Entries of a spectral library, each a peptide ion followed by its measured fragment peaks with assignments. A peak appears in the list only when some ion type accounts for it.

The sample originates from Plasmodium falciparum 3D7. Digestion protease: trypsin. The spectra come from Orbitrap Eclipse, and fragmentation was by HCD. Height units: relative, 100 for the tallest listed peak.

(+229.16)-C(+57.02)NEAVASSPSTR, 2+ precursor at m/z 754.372
157.10	6	int SP-CO
158.09	11	y1-NH3
167.08	6	int SP-H2O
175.12	47	y1
185.09	8	int SP
230.17	100	tag ion
244.09	9	int NE
259.14	16	y2-NH3
276.17	8	y2
315.13	9	int NEA
346.17	12	y3-NH3
362.21	37	a1
390.20	35	b1
443.22	37	y4-NH3
460.25	31	y4
476.25	9	a2
504.24	19	b2
530.26	9	y5-NH3
547.28	14	y5
605.29	26	a3
633.29	56	b3
634.32	10	y6
676.33	10	a4
704.32	82	b4
705.35	26	y7
745.37	21	precursor-H2O 2+
745.86	16	precursor-NH3 2+
775.40	14	a5
803.39	51	b5
804.42	21	y8
874.43	39	b6
875.46	38	y9
933.47	6	a7
943.45	12	b7-H2O
961.46	29	b7
986.49	7	y10-H2O
1004.50	14	y10
1020.50	8	a8
1030.48	14	b8-H2O
1048.49	18	b8
1118.54	33	y11
Confidence: confident

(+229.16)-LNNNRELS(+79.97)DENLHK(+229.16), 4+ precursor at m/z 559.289
110.07	51	Imm-H
230.17	72	tag ion
257.17	47	y2 2+
313.71	7	y3 2+
315.26	5	a1
343.25	9	b1
376.28	100	y1
421.25	7	b5 2+
426.25	3	y5-H2O 2+
457.30	8	b2
485.77	8	b6 2+
495.32	4	y2-H2O
513.33	64	y2
534.80	9	precursor-H3PO4 4+
535.05	9	precursor-H3PO4 4+ M+1
542.31	5	b7 2+
571.34	7	b3
576.82	8	b8-H3PO4 2+
626.42	6	y3
634.33	76	b9-H3PO4 2+
698.85	27	b10-H3PO4 2+
755.88	53	b11-H3PO4 2+
812.42	6	b12-H3PO4 2+
824.46	4	b5-NH3
953.50	5	b6-NH3
Confidence: confident

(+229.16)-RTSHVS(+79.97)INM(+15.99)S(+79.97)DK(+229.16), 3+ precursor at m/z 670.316
110.07	18	Imm-H
230.17	100	tag ion
347.69	9	b4-NH3 2+
356.21	33	b4 2+
376.28	64	y1
405.74	19	b5 2+
440.25	63	b6-H3PO4 2+
491.30	21	y2
496.80	16	b7-H3PO4 2+
553.82	39	b8-H3PO4 2+
557.32	13	b3-NH3
560.32	26	y3-H3PO4
574.35	7	b3
683.41	13	a4
694.38	10	b4-NH3
707.36	7	y4-H3PO4
711.41	24	b4
879.50	7	b6-H3PO4
1106.62	7	b8-H3PO4
Confidence: confident